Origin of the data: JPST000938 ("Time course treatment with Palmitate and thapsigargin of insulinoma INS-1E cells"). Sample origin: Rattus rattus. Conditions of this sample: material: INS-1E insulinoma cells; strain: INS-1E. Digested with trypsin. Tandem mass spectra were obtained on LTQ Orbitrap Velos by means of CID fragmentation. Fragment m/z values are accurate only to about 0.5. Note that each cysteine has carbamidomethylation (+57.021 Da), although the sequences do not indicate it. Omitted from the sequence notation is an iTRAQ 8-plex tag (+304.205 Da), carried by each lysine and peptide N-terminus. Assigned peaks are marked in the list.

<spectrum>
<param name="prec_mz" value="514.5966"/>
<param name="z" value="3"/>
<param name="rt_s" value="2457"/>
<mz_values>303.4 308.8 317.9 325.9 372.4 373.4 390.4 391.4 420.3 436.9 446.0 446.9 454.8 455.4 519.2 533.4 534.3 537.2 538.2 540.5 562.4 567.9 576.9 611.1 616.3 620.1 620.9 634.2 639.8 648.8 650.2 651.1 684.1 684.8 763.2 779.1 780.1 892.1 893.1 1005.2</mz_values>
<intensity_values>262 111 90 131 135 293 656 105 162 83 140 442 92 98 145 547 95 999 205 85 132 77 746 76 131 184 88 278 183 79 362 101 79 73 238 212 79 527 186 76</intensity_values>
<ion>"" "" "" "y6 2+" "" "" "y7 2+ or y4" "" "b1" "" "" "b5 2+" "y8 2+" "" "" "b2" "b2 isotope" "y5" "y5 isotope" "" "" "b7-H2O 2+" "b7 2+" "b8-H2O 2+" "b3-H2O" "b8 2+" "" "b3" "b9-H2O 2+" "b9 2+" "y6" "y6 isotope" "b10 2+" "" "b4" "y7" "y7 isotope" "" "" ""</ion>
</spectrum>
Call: DITEEIM[+15.9949]SGAR
Confidence: 0.99
Lower-ranked matches: -
Molecular formula: C56[13C]7H108N17[15N]O24S; Monoisotopic mass: 1540.7710 Da; Precursor mass error: -1.9 ppm; Measured neutral mass: 1540.768 Da